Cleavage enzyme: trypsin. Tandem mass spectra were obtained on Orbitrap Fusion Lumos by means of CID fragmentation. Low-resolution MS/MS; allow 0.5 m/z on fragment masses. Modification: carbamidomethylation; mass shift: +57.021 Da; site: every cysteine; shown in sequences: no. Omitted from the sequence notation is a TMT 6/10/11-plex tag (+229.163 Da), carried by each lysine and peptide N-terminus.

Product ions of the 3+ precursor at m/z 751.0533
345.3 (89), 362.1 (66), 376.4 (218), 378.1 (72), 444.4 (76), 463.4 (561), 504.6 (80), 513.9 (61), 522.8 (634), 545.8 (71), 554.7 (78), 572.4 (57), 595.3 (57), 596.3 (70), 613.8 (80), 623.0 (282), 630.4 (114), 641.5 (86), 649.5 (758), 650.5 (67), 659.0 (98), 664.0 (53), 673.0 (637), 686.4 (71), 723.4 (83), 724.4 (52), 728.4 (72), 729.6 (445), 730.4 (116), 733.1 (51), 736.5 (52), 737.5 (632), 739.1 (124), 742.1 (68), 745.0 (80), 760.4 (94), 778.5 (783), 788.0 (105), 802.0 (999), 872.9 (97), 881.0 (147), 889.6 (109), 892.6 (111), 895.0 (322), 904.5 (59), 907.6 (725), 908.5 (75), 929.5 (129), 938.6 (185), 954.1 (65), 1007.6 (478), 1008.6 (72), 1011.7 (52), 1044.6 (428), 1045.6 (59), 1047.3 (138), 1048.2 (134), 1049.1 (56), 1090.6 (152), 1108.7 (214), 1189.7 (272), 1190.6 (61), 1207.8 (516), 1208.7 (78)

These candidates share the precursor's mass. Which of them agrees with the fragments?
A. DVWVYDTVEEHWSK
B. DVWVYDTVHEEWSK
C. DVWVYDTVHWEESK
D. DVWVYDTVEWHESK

The answer is B, DVWVYDTVHEEWSK. Totals of matched b and y ions: 20 for A, 24 for B, 20 for C and 18 for D.

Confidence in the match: almost certain
Explained peaks:
y(1) +K: 376.4
y(2) +S: 463.4
y(3) +W: 649.5
y(4) +E: 778.5
y(5) +E: 907.6
y(6) +H: 1044.6
y(6)(2+): 522.8
y(7)(2+) +V: 572.4
y(8)(2+) +T: 623.0
y(12)(2+): 904.5
y(13)(2+) +V: 954.1
b(1) +D: 345.3
b(2) +V: 444.4
b(3) +W: 630.4
b(4) +V: 729.6
b(5) +Y: 892.6
b(6) +D: 1007.6
b(7) +T: 1108.7
b(8) +V: 1207.8
b(9)(2+) +H: 673.0
b(10)(2+) +E: 737.5
b(11)(2+) +E: 802.0
b(12)(2+) +W: 895.0
b(13)(2+) +S: 938.6
y(4)-H2O: 760.4
y(5)-H2O: 889.6
b(7)-H2O: 1090.6
b(8)-H2O: 1189.7
b(9)-H2O(2+): 664.0
b(10)-H2O(2+): 728.4
b(13)-H2O(2+): 929.5
y(3) 13C: 650.5
b(4) 13C: 730.4
y(5) 13C: 908.5
b(6) 13C: 1008.6
y(6) 13C: 1045.6
b(8)-H2O 13C: 1190.6
b(8) 13C: 1208.7